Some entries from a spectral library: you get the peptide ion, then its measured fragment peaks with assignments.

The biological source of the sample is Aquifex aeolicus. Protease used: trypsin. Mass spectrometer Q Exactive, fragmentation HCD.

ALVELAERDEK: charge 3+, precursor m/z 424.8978
1. 151.566 (39)
2. 157.097 (99)
3. 157.134 (999) [a2]
4. 159.091 (40)
5. 171.113 (189)
6. 173.055 (47)
7. 175.119 (99)
8. 183.113 (55)
9. 185.128 (294) [b2]
10. 185.164 (202)
11. 187.144 (133)
12. 197.128 (172)
13. 199.071 (51)
14. 199.180 (55)
15. 200.138 (68)
16. 201.123 (484)
17. 204.132 (47)
18. 215.139 (134)
19. 219.150 (97)
20. 229.119 (464)
21. 232.140 (109)
22. 240.133 (52)
23. 244.165 (191)
24. 249.158 (59)
25. 258.145 (352) [y2-H2O]
26. 276.156 (240) [y2]
27. 303.147 (51)
28. 310.214 (73)
29. 331.208 (165)
30. 342.202 (91) [LVE internal]
31. 356.207 (80)
32. 384.260 (64)
33. 407.224 (48)
34. 410.235 (105)
35. 411.227 (49)
36. 413.239 (71) [b4]
37. 416.728 (73)
38. 430.730 (264) [y7^2]
39. 444.210 (50)
40. 444.292 (156)
41. 450.741 (213)
42. 454.262 (51)
43. 471.305 (95)
44. 486.243 (197) [y8-H2O^2]
45. 490.214 (69)
46. 495.251 (276) [y8^2]
47. 500.275 (200)
48. 517.300 (72)
49. 528.294 (108)
50. 544.782 (411) [y9^2]
51. 547.282 (64) [y4]
52. 573.336 (91)
53. 581.301 (283)
54. 581.711 (51)
55. 600.374 (170)
56. 619.280 (140)
57. 676.327 (87) [y5]
58. 696.331 (141)
59. 697.386 (97)
60. 711.410 (83)
61. 714.341 (177)
62. 747.362 (443) [y6]
63. 755.370 (72)
64. 805.354 (78)
65. 813.408 (247)
66. 826.429 (152)
67. 843.418 (66) [y7-NH3]
68. 860.446 (485) [y7]
69. 900.481 (199)
70. 918.431 (200)
71. 971.479 (69) [y8-H2O]
72. 989.494 (257) [y8]
Confidence: 99%

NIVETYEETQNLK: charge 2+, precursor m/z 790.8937
1. 150.407 (23)
2. 155.118 (66)
3. 155.410 (13)
4. 175.119 (24)
5. 183.113 (100)
6. 200.139 (999) [a2]
7. 201.087 (17)
8. 201.124 (44) [VE-CO internal]
9. 205.941 (16)
10. 219.150 (123)
11. 228.134 (637) [b2]
12. 229.118 (87) [VE internal]
13. 231.094 (17)
14. 237.124 (36)
15. 242.151 (16)
16. 247.146 (91)
17. 260.198 (27) [y2]
18. 282.180 (20)
19. 293.112 (16) [YE internal]
20. 304.705 (18)
21. 310.177 (18) [b3-NH3]
22. 312.155 (47) [VET-H2O internal]
23. 318.181 (28)
24. 327.203 (219) [b3]
25. 330.167 (24) [VET internal]
26. 374.241 (67) [y3]
27. 408.962 (16)
28. 429.967 (15)
29. 440.208 (16)
30. 456.245 (38) [b4]
31. 459.860 (18)
32. 485.274 (33) [y4-NH3]
33. 502.298 (40) [y4]
34. 523.206 (21) [ETYE internal]
35. 529.303 (18)
36. 557.293 (32) [b5]
37. 575.317 (39)
38. 603.350 (111) [y5]
39. 655.941 (20)
40. 668.322 (25) [y11-H2O^2]
41. 682.825 (17)
42. 690.344 (31)
43. 692.410 (45)
44. 706.868 (17)
45. 732.387 (123) [y6]
46. 766.710 (19)
47. 803.430 (32)
48. 843.419 (27) [y7-H2O]
49. 861.429 (226) [y7]
50. 890.459 (66)
51. 936.467 (18)
52. 961.495 (47)
53. 980.436 (30)
54. 995.399 (22)
55. 1024.492 (208) [y8]
56. 1062.525 (25)
57. 1107.549 (20)
58. 1108.525 (31) [y9-NH3]
59. 1119.561 (39)
60. 1125.540 (358) [y9]
61. 1176.587 (65)
62. 1236.578 (83) [y10-H2O]
63. 1254.583 (434) [y10]
64. 1263.618 (62)
65. 1316.648 (25)
66. 1334.655 (98)
67. 1336.632 (28) [y11-NH3]
68. 1353.652 (455) [y11]
69. 1472.445 (24)
Confidence: 99%